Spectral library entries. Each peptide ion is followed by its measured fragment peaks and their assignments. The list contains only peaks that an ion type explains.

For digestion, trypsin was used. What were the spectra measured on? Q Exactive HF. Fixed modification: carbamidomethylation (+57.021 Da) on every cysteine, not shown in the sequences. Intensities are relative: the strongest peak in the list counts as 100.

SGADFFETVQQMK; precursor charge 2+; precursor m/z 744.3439
120.081	100	imm F
129.102	61	y1-H2O
145.061	41	b2
173.128	28	TV-CO internal
201.123	24	TV internal
216.098	31	b3
244.092	12	GAD internal
313.114	11	b4-H2O
331.124	35	b4
406.212	8	y3
478.193	10	b5
516.258	8	y4-H2O
517.245	12	y4-NH3
534.267	17	y4
633.337	12	y5
734.388	21	y6
863.427	34	y7
1010.497	38	y8
1157.561	9	y9
Confidence: high

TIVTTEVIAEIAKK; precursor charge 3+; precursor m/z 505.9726
129.102	47	y1-H2O
147.113	25	y1
187.144	100	a2
215.139	25	b2
275.207	5	y2
284.196	6	VIA internal
314.170	5	IAE internal
431.213	6	VTTE internal
551.329	5	y10++
601.853	6	y11++
659.409	14	y6
772.492	13	y7
871.559	9	y8
1000.603	5	y9
1101.652	7	y10
Confidence: high

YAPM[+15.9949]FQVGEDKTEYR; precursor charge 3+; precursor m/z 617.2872
136.076	100	imm Y
207.113	38	a2
235.107	12	b2
338.182	17	y2
406.199	8	y6++
539.252	53	y13+++
568.274	14	y4
686.329	11	y11++
776.371	18	y13-CH4SO++
808.374	12	y13++
811.388	9	y6
997.460	14	y8
1096.530	11	y9
1371.657	9	y11
Confidence: high